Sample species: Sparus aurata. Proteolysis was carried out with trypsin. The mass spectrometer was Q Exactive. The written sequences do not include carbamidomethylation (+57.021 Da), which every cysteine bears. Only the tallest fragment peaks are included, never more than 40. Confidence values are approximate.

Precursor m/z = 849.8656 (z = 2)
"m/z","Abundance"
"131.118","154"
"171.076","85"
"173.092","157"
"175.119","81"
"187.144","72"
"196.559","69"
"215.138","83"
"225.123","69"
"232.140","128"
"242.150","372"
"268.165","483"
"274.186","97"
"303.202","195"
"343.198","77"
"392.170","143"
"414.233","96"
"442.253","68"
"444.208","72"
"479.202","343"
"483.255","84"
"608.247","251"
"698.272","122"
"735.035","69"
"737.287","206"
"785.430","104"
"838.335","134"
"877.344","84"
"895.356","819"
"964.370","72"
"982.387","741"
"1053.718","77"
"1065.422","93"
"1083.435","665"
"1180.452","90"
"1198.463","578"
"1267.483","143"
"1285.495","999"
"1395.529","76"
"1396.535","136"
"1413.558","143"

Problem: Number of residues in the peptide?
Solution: 16 residues in total.

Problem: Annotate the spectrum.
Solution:
175.119 y1 +R
232.140 y2 +G
392.170 y3 +C
479.202 y4 +S
608.247 y5 +E
737.287 y6 +E
838.335 y7 +T
895.356 y8 +G
982.387 y9 +S
1083.435 y10 +T
1198.463 y11 +D
1285.495 y12 +S
1413.558 y13 +Q
173.092 b2 +AT
414.233 b4 +LQ
877.344 y8-H2O
964.370 y9-H2O
1065.422 y10-H2O
1180.452 y11-H2O
1267.483 y12-H2O
1396.535 y13-NH3
698.272 y13-H2O^2
268.165 b3-H2O
483.255 b5-H2O
187.144 TL-CO internal
215.138 TL internal
242.150 LQ internal
343.198 TLQ internal
444.208 LQSD internal

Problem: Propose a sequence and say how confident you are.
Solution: ATLQSDTSGTEESCGR, 0.99